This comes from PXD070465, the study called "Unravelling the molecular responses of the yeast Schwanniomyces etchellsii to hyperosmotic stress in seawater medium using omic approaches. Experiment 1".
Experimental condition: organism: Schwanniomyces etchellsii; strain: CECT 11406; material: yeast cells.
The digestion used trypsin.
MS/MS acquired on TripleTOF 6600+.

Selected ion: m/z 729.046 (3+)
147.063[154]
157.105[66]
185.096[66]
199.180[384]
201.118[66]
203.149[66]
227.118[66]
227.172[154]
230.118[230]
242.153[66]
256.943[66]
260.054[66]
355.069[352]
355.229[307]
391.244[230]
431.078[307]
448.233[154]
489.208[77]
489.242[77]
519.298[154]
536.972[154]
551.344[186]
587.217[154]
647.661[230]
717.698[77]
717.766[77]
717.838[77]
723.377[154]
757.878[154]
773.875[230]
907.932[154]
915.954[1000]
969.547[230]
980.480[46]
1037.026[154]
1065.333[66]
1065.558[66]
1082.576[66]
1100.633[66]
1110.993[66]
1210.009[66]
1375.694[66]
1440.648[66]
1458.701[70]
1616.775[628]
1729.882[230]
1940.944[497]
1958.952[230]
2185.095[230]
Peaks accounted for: 391.244 -> y3 +LMK; 519.298 -> y4 +Q; 1458.701 -> y13; 1616.775 -> y15 +AS; 1729.882 -> y16 +L; 915.954 -> y17++ +T; 1958.952 -> y18 +Q; 227.172 -> b2 +IL; 355.229 -> b3 +Q; 1940.944 -> y18-H2O; 199.180 -> a2; 723.377 -> precursor-NH3+++
Interpretation: ILQTLASNSNHEATSVQLMK - 0.90
Calculated mass: 2184.1209 Da | Share of listed intensity explained: 47% | Bond coverage: 7 of 19 | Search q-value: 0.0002 | Measured neutral mass: 2184.116 Da | Stretches of unproven order: A6-S7, N8-V16, L18-K20